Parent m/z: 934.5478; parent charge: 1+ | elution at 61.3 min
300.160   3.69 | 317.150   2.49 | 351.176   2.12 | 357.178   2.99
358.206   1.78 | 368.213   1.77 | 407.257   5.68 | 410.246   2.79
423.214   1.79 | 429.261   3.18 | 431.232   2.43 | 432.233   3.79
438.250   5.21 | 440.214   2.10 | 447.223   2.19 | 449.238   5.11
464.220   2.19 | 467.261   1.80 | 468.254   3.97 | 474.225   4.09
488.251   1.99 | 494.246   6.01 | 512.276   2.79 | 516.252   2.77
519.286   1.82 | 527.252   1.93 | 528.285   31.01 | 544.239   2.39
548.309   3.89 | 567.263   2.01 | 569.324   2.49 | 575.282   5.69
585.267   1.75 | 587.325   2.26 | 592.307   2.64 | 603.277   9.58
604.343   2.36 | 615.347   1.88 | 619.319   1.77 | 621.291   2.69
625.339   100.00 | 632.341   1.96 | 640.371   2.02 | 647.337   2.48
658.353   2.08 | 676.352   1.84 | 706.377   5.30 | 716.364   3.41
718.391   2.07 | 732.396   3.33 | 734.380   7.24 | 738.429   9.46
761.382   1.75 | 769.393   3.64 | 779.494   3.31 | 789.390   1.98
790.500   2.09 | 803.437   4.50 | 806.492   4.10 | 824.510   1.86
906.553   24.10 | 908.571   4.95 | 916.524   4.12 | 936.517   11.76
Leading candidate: VPLPPPMAI
Certainty: near certain
Modifications: none | Error: +5.1 ppm | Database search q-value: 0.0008 | Source protein: Triple functional domain protein (TRIO, O75962) | Precursor neutral mass: 933.541 Da | Stretches of unproven order: V1-P2, P6-M7
Annotation: 407.257 b4 | 431.232 y4 | 494.246 int PPPMA | 528.285 y5 | 625.339 y6 | 732.396 b7 | 738.429 y7 | 803.437 b8 | 916.524 parent-H2O

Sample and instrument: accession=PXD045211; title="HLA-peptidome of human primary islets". Derived from Homo sapiens. Sample conditions: material: pancreatic islets; clinical group: non-diabetic donor; treatment: none (untreated); extract: HLA class I-bound peptides (W6/32 immunoprecipitation). These peptides were analyzed without prior protease digestion. Instrument = timsTOF SCP.